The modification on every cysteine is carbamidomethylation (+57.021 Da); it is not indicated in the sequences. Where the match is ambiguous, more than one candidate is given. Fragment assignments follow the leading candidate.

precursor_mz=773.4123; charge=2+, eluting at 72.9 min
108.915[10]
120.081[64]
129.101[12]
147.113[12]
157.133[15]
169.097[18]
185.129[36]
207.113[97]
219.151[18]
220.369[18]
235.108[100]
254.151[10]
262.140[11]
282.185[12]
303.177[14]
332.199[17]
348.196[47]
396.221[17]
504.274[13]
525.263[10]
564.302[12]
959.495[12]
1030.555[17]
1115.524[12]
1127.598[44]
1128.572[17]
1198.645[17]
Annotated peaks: 147.11 [y1 +K] | 262.14 [y2 +D] | 504.27 [y4 +EI] | 959.50 [y8] | 1030.56 [y9 +A] | 1127.60 [y10 +P] | 564.30 [y10^2] | 1198.65 [y11 +A] | 235.11 [b2 +SF] | 348.20 [b3 +I] | 129.10 [y1-H2O] | 207.11 [a2] | 157.13 [internal IA-CO] | 169.10 [internal AP] | 185.13 [internal IA] | 282.19 [internal IAP] | 332.20 [internal FIA] | 120.08 [immonium F]
Best hit: SFIAPALNEVEIDK
ID confidence: 99%
Mass error: +0.9 ppm
Explained intensity: 82%
Cleavages seen: 8 of 13
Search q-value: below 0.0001
Protein: Pyruvate oxidase (spxB, Q54970)
Species: Streptococcus pneumoniae
Precursor neutral mass: 1544.810 Da
Order taken from the database: S1-F2, L7-V10, E11-I12

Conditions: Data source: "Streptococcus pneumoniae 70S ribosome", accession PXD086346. The sample originates from Streptococcus pneumoniae TIGR4. Conditions of this sample: strain: TIGR4; material: purified 70S ribosome; extract: in-gel trypsin digest, three gel slices. Digestion was done with trypsin. Instrument used: Q Exactive HF.